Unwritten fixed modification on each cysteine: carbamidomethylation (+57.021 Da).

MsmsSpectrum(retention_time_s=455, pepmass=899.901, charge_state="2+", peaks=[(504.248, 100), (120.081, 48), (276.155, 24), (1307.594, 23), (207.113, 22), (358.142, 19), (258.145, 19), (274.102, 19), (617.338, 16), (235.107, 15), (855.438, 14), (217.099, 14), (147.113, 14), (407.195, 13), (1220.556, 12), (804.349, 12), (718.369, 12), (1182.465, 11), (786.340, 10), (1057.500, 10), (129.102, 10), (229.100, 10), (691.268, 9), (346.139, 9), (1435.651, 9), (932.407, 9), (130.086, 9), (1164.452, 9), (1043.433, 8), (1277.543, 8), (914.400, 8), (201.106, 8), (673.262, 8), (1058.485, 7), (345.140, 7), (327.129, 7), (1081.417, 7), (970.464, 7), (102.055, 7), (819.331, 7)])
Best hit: FSEGASYSDHTLPMEK
Probability correct: 0.99
Modified residues: none | Calculated monoisotopic mass: 1797.7880 Da | Matched intensity: 83% | Backbone bonds with an ion: 13 of 15 | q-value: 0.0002 | Stretches of unproven order: F1-S2, G4-A5
Peak identities: 102.055: imm. E | 120.081: imm. F | 129.102: y1-18 | 130.086: y1-17 | 147.113: y1 | 201.106: internal-PM-28 | 207.113: a2 | 217.099: b2-18 | 229.100: internal-PM | 235.107: b2 | 258.145: y2-18 | 274.102: internal-SEG | 276.155: y2 | 345.140: internal-SEGA | 346.139: b3-18 | 358.142: internal-PME | 407.195: y3 | 504.248: y4 | 617.338: y5 | 855.438: y7 | 970.464: y8 | 1057.500: y9 | 1081.417: b10 | 1164.452: b11-18 | 1182.465: b11 | 1220.556: y10 | 1277.543: b12-18 | 1307.594: y11 | 1435.651: y13

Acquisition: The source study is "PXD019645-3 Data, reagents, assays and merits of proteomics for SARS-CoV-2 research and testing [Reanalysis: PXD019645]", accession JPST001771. Sample details: material: cells. The digest was prepared with trypsin. Analysis was carried out on Orbitrap Fusion Lumos.